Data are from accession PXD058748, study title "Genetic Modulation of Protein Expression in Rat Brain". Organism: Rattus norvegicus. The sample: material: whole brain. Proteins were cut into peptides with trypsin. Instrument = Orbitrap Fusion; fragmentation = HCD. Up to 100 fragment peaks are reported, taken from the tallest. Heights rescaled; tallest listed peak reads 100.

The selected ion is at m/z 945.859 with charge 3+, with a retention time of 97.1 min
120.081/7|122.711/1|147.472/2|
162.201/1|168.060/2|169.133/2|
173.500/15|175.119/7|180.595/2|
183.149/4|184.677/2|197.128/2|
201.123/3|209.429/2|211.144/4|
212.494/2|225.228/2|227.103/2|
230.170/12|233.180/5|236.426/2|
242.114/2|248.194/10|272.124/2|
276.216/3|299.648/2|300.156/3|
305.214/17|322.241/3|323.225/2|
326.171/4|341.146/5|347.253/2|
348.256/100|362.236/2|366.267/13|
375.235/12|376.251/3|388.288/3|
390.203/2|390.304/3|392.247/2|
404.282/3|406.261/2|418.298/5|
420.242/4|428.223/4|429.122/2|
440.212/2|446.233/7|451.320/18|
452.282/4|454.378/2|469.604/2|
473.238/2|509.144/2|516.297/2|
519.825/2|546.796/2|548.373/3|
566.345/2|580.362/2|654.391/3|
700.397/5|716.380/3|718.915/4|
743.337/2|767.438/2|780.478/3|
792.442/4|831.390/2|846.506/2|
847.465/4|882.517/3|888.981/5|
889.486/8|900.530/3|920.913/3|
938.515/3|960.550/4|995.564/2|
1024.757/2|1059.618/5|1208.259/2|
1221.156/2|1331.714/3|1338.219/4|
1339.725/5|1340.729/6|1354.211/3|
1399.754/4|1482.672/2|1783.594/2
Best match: (tmtpro)-FTRPIFIQEPQDVIFPLDLSR (99%)
Intensity explained: 21% | Backbone bonds with an ion: 10 of 20 | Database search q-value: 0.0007
Fragment ions: y1 (175.12), y3 (375.24), y6 (700.40), y7 (847.47), y8 (960.55), y9 (1059.62), y12 (1399.75), b1 (452.28), b8 2+ (654.39), b9 2+ (718.92), b10 2+ (767.44), b12 2+ (888.98), b13 2+ (938.52), y4-NH3 (473.24), imm F (120.08), whole tag (305.21), b12 2+ isotope (889.49)